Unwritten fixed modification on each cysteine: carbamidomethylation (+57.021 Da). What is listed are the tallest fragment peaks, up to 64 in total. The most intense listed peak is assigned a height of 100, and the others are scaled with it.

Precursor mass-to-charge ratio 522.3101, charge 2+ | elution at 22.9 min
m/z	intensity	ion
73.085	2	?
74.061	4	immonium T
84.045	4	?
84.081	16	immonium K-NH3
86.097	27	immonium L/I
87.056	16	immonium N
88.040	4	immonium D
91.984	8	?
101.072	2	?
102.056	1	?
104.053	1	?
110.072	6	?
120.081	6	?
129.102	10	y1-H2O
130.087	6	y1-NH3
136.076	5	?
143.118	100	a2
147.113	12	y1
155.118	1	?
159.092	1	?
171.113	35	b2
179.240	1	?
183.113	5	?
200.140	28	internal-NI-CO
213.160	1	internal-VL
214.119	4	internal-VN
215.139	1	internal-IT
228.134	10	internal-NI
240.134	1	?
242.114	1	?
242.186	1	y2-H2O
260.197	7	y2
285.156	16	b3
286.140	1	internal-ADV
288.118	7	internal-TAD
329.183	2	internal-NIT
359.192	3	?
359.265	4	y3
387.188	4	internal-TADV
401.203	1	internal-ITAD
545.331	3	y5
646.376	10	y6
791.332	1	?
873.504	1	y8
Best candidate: AVNITADVLK 0.99
Modifications: none
Monoisotopic mass: 1042.6023 Da
Explained intensity: 87%
Protein match: Uncharacterized protein (EAY07_09575, A0A241NMD3)
Location: 47-56

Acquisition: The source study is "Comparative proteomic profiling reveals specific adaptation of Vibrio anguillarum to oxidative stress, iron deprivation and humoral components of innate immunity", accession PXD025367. The specimen is from Vibrio anguillarum. The study examines how the fish pathogen Vibrio anguillarum adapts its proteome to conditions mimicking vibriosis: growth phase, oxidative stress, iron limitation and exposure to salmon serum (complement). Cell pellets and secretomes were profiled by label-free proteomics. Protease: trypsin. The spectra come from Q Exactive, and fragmentation was by HCD.